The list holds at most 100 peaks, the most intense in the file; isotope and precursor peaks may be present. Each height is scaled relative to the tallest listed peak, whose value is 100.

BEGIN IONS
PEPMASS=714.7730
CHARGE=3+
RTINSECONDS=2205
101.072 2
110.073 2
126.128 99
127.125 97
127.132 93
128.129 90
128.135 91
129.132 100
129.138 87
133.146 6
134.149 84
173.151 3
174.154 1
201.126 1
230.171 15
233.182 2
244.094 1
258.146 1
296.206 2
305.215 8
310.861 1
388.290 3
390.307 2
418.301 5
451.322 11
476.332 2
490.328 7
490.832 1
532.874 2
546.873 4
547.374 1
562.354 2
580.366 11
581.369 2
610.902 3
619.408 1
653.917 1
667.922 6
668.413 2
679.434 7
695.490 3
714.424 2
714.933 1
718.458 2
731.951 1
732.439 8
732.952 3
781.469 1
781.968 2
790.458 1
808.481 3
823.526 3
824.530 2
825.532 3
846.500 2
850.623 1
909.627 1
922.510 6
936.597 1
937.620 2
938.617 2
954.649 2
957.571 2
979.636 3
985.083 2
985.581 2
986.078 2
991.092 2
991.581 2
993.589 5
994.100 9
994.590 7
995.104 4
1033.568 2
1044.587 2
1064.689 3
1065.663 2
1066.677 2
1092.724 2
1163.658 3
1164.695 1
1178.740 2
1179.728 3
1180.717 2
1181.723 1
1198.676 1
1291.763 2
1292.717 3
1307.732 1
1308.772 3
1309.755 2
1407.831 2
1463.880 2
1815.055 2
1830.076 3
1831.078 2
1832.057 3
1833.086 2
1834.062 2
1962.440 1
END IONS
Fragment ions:
| m/z | ion |
|---|---|
| 451.322 | y(1) +K[TMTpro] |
| 580.366 | y(2) +E |
| 679.434 | y(3) +V |
| 808.481 | y(4) +E |
| 922.510 | y(5) +N |
| 1163.658 | y(7) +LQ |
| 1292.717 | y(8) +E |
| 418.301 | b(1) +[TMTpro]-L |
| 979.636 | b(3) +K[TMTpro]E |
| 490.328 | b(3)²⁺ |
| 1092.724 | b(4) +L |
| 546.873 | b(4)²⁺ |
| 610.902 | b(5)²⁺ +Q |
| 667.922 | b(6)²⁺ +N |
| 1463.880 | b(7) +E |
| 732.439 | b(7)²⁺ |
| 781.968 | b(8)²⁺ +V |
| 846.500 | b(9)²⁺ +E |
| 562.354 | y(2)-H2O |
| 790.458 | y(4)-H2O |
| 1033.568 | y(6)-NH3 |
| 390.307 | a(1) |
| 101.072 | Imm-Q |
| 305.215 | intact tag |
| 126.128 | reporter ion |
| 127.125 | reporter ion |
| 127.132 | reporter ion |
| 128.129 | reporter ion |
| 128.135 | reporter ion |
| 129.132 | reporter ion |
| 129.138 | reporter ion |
| 133.146 | reporter ion |
| 134.149 | reporter ion |
| 490.832 | b(3)²⁺ isotope |
| 547.374 | b(4)²⁺ isotope |
| 581.369 | y(2) isotope |
Potential peptides:
* [TMTpro]-LK[TMTpro]ELQNEVEK[TMTpro] (near certain)
PTMs: a TMTpro tag on the N-terminus, a TMTpro tag on K2 and a TMTpro tag on K10 | Intensity explained: 85% | Observed mass: 2141.297 Da | Order not shown by the fragments: none

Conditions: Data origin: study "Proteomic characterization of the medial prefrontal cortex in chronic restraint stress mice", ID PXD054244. Species of origin: Mus musculus. Conditions of this sample: material: medial prefrontal cortex. Proteins were digested with trypsin. Acquired on Orbitrap Fusion Lumos.